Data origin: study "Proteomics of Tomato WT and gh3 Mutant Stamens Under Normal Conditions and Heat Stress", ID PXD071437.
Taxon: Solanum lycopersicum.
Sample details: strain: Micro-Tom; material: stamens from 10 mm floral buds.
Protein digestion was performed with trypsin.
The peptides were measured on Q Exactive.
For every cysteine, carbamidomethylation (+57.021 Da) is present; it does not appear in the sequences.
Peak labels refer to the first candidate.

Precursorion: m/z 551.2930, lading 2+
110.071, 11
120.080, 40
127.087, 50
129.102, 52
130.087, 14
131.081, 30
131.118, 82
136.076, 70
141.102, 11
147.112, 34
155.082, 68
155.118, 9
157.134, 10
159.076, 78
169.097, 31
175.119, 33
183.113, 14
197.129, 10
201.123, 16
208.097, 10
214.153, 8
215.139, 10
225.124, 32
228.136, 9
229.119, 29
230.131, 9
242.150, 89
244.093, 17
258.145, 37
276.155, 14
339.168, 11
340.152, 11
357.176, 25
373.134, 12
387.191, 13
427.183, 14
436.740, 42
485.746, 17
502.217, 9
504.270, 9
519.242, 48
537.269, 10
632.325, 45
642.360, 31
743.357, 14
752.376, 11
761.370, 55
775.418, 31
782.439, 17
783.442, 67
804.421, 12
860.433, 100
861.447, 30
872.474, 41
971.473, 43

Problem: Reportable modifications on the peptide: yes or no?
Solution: No, nothing to report.

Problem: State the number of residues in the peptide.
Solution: It contains 9 residues.

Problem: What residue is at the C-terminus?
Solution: Residue: lysine (K).

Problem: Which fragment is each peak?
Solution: 860.433 = y7 | 242.150 = b2 | 761.370 = y6 | 129.102 = y1-H2O | 519.242 = y4 | 632.325 = y5 | 971.473 = y8-NH3 | 258.145 = y2-H2O | 147.112 = y1 | 225.124 = b2-NH3 | 357.176 = int QVE | 485.746 = y8-H2O 2+ | 130.087 = y1-NH3 | 276.155 = y2 | 743.357 = y6-H2O | 387.191 = y3-H2O | 373.134 = int NEE | 339.168 = int QVE-H2O | 502.217 = y4-NH3 | 214.153 = a2

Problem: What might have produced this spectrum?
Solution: IQVEINEEK
Reliability: secure

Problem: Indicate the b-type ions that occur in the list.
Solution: b2.